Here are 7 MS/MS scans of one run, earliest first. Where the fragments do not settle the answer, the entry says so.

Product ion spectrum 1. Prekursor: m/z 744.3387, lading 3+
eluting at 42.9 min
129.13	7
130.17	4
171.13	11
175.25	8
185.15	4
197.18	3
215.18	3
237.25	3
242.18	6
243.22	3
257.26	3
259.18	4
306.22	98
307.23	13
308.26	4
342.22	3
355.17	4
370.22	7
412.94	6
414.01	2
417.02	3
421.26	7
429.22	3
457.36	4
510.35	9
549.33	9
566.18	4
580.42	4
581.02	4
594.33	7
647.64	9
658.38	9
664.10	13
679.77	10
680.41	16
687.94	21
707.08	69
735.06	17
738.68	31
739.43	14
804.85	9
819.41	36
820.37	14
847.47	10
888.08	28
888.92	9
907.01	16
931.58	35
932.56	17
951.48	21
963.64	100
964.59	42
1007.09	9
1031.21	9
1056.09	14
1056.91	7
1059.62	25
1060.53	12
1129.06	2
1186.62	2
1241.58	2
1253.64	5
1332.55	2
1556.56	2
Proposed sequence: IGAQSHGDNSCGIEIVCKD[Dehydrated]M[Oxidation]R
ID confidence: long shot
Not ruled out: IGAQSHGD[Dehydrated]NSCGIEIVCKDM[Oxidation]R (long shot); IGAQSHGDNSCGIE[Dehydrated]IVCKDM[Oxidation]R (long shot)
These differ only in where the modification sits.
Ion assignments (best match): 707.08 -> y20+++, 819.41 -> y15++, 931.58 -> y17++, 738.68 -> parent-H2O+++, 888.08 -> y16++, 1059.62 -> y20++, 687.94 -> y19+++, 907.01 -> b18++, 664.10 -> y18+++, 171.13 -> b2, 1031.21 -> y19++, 175.25 -> y1, 370.22 -> b4, 594.33 -> b6, 242.18 -> b3, 457.36 -> b5, 342.22 -> a4, 429.22 -> a5

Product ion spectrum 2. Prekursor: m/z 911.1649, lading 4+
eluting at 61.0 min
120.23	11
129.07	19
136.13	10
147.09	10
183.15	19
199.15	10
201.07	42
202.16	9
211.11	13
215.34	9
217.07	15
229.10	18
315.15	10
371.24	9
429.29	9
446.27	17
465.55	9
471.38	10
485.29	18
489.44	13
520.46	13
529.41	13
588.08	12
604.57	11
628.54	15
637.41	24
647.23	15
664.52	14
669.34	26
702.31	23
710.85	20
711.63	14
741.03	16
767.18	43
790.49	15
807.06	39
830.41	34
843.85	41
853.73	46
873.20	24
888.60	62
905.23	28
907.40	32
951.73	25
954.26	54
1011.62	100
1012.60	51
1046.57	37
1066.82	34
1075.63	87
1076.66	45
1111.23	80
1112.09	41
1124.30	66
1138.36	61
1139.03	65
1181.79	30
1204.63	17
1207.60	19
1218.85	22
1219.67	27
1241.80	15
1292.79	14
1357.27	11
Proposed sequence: EVSQQRAEEFSEAQDMYYLETSAKESDNVEK as its M+1 isotope
ID confidence: near certain
Molecular formula: C153H234N40O61S
Calculated monoisotopic mass: 3639.6159 Da
Intensity explained: 47%
Ion assignments: 1011.62 -> y17++, 1075.63 -> y18++, 1111.23 -> y19++, 888.60 -> y15++, 1138.36 -> y29+++, 954.26 -> y16++, 201.07 -> a2, 807.06 -> y14++, 1066.82 -> y27+++, 905.23 -> y23+++, 1218.85 -> y21++, 710.85 -> b12++, 1207.60 -> y11, 129.07 -> y1-H2O, 229.10 -> b2, 1204.63 -> b10, 741.03 -> y19+++, 1292.79 -> y22++, 489.44 -> y4, 211.11 -> b2-H2O, 529.41 -> b9++, 604.57 -> y11++ or y5, 120.23 -> imm(F), 1357.27 -> y23++, 136.13 -> imm(Y), 147.09 -> y1

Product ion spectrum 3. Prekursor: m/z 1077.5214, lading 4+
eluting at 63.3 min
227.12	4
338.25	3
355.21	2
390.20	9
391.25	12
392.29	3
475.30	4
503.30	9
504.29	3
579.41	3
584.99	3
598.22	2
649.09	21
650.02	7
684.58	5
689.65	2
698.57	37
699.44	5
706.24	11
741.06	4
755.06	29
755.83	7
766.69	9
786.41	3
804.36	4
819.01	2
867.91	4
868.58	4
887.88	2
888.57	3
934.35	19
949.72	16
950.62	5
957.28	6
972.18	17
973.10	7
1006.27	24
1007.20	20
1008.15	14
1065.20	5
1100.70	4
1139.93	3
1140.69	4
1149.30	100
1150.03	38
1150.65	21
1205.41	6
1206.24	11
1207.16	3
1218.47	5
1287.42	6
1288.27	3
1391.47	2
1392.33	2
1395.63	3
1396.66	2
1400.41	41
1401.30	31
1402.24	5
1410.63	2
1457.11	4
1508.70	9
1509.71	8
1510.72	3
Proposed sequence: SLHTAS[Phospho]PSHGIQVLPEYLPADAPAPDQTDSSGQKKPDPFK
ID confidence: toss-up
Not ruled out: SLHT[Phospho]ASPSHGIQVLPEYLPADAPAPDQTDSSGQKKPDPFK (long shot); SLHTASPS[Phospho]HGIQVLPEYLPADAPAPDQTDSSGQKKPDPFK (long shot)
These differ only in where the modification sits.
Ion assignments (best match): 1149.30 -> y22++, 1400.41 -> y26++, 1150.03 -> y32+++, 698.57 -> b13++, 755.06 -> b14++, 1006.27 -> b18++, 1150.65 -> b11-H2O or b33+++, 972.18 -> y18++, 949.72 -> b17++, 391.25 -> y3, 706.24 -> b14-H3PO4++, 766.69 -> y22+++, 1508.70 -> b14, 1509.71 -> b14 iso1, 1287.42 -> y24++, 1065.20 -> y20++, 1100.70 -> y21++, 867.91 -> b16++, 579.41 -> b6-H3PO4, 1395.63 -> b13, 392.29 -> y3 iso1, 338.25 -> b3, 584.99 -> b11++, 1396.66 -> b13 iso1, 1410.63 -> b14-H3PO4, 819.01 -> b16-H3PO4++

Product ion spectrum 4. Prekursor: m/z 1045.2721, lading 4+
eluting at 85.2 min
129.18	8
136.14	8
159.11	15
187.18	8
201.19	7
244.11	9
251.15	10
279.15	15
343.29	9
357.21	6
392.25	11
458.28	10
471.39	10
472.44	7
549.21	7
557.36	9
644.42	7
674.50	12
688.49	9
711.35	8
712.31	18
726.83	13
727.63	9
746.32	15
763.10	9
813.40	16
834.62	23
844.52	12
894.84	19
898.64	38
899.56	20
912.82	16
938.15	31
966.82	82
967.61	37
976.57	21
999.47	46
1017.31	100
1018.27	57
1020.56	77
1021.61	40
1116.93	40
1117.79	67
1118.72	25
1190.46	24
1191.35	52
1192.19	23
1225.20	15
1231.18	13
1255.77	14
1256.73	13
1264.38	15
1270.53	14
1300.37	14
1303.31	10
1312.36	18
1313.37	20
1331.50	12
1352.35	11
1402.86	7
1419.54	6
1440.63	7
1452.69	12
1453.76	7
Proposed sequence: MFILDKVEGDTCSLNEFSITGSTYAPIGEVQKDDKPVK as its M+3 isotope
ID confidence: very likely
Molecular formula: C184H292N44O62S2
Calculated monoisotopic mass: 4174.0490 Da
Intensity explained: 37%
Ion assignments: 1017.31 -> y19++, 966.82 -> y18++, 1116.93 -> y21++, 898.64 -> b16++, 938.15 -> y17++, 1190.46 -> y22++, 976.57 -> b8, 1312.36 -> y24++, 912.82 -> y25+++, 279.15 -> b2, 726.83 -> y13++, 1452.69 -> y13, 392.25 -> b3, 251.15 -> a2, 471.39 -> y4, 1303.31 -> y24-H2O++, 343.29 -> y3, 136.14 -> imm(Y), 129.18 -> y1-H2O, 711.35 -> b13-H2O++, 1453.76 -> y13 iso1

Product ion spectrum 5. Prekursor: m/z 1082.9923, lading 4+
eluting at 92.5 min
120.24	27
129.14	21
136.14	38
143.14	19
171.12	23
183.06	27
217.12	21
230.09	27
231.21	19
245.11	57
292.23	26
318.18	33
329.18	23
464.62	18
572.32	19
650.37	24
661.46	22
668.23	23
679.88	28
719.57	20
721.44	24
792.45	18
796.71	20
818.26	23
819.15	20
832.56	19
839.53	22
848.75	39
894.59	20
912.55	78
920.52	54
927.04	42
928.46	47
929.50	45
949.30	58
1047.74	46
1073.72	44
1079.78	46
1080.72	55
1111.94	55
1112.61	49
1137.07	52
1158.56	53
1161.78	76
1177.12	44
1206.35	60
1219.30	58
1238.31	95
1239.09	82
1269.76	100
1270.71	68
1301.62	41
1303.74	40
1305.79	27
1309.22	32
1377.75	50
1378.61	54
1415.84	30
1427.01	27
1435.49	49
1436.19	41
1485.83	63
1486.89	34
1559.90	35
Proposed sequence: VAFFGQAAQYQFTDSETDVEGFFEDEDGKEYIYKEPK as its M+1 isotope
ID confidence: very likely
Molecular formula: C198H275N43O67
Calculated monoisotopic mass: 4326.9433 Da
Intensity explained: 34%
Ion assignments: 1269.76 -> y21++ or y32+++, 1161.78 -> y19++, 1485.83 -> y25++, 1219.30 -> y20++, 1111.94 -> y18++, 920.52 -> b9, 1137.07 -> y28+++, 1377.75 -> y23++, 1435.49 -> y24++, 1047.74 -> y17++, 136.14 -> imm(Y), 318.18 -> b3, 1415.84 -> b25++, 120.24 -> imm(F), 650.37 -> b6, 721.44 -> b7, 171.12 -> b2, 129.14 -> y1-H2O, 143.14 -> a2, 792.45 -> b8

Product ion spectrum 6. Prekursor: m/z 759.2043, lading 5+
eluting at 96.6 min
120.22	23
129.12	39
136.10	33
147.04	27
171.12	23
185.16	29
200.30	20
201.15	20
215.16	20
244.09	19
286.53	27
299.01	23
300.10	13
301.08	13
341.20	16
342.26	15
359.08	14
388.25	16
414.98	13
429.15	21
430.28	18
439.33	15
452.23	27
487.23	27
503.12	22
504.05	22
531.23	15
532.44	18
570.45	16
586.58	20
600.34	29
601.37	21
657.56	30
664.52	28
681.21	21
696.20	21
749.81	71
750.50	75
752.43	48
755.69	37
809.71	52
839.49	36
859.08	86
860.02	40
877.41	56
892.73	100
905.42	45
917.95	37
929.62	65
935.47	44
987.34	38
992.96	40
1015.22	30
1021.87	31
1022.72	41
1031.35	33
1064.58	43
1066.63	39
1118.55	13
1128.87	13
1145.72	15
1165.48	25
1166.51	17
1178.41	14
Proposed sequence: KATWIGASGDQTFLRIDEALINSHVLATSEIFASK as its M+2 isotope
ID confidence: near certain
Molecular formula: C170H269N45O53
Calculated monoisotopic mass: 3788.9737 Da
Intensity explained: 40%
Ion assignments: 892.73 -> y24+++, 859.08 -> y23+++, 752.43 -> y14++, 935.47 -> y25+++, 1064.58 -> y30+++, 992.96 -> y27+++, 1066.63 -> y10, 129.12 -> y1-H2O, 987.34 -> b10, 1031.35 -> b19++, 1021.87 -> y28+++, 657.56 -> b6, 600.34 -> b5, 487.23 -> b4, 452.23 -> y4, 147.04 -> y1, 1165.48 -> y11, 120.22 -> imm(F), 200.30 -> b2, 244.09 -> b4++, 1166.51 -> y11 iso1

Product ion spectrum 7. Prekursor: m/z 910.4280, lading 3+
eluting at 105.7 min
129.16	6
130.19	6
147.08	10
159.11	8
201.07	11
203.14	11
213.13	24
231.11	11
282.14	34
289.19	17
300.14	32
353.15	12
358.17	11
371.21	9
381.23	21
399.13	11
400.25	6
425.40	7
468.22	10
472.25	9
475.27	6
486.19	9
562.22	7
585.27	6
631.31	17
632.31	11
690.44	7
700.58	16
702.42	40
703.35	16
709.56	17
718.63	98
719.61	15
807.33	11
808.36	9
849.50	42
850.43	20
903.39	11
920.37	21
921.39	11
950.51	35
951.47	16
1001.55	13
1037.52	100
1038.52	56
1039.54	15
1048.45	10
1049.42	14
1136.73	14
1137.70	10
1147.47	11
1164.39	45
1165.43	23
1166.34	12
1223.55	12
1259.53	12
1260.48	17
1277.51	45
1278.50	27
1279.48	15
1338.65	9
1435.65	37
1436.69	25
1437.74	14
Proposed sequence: VMDESMNLEDIP[Oxidation]DSVSTFANEVAAK as its M+1 isotope
ID confidence: toss-up
Not ruled out: VMDESM[Oxidation]NLEDIPDSVSTFANEVAAK as its M+1 isotope (long shot); VMDESM[Oxidation]N[Deamidated]LEDIPDSVSTFANEVAAK (long shot)
Ion assignments (best match): 1037.52 -> y10, 1038.52 -> y10 iso1, 1277.51 -> b11, 1164.39 -> b10, 849.50 -> y8, 702.42 -> y7, 950.51 -> y9, 1278.50 -> b11 iso1, 213.13 -> b2-H2O, 1165.43 -> b10 iso1, 920.37 -> b8, 850.43 -> y8 iso1, 289.19 -> y3, 1260.48 -> b11-NH3, 631.31 -> y6, 951.47 -> y9 iso1, 703.35 -> y7 iso1, 1136.73 -> y11, 1049.42 -> b9, 1223.55 -> y12, 1259.53 -> b11-H2O, 231.11 -> b2, 201.07 -> y2-NH3, 903.39 -> b8-NH3, 203.14 -> a2, 921.39 -> b8 iso1, 807.33 -> b7, 1147.47 -> b10-NH3, 147.08 -> y1, 1137.70 -> y11 iso1, 371.21 -> y4-NH3, 1338.65 -> y13, 562.22 -> b5, 425.40 -> y8++, 129.16 -> y1-H2O, 475.27 -> b4

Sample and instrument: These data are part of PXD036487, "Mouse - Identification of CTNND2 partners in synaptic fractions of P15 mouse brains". Sample from Mus musculus. Conditions of this sample: strain: Swiss; material: brain synaptic membrane fraction; time: postnatal day 15. The proteins underwent trypsin digestion. Run on Orbitrap Fusion, fragmented with HCD. Expect fragment mass errors of up to 0.5 m/z.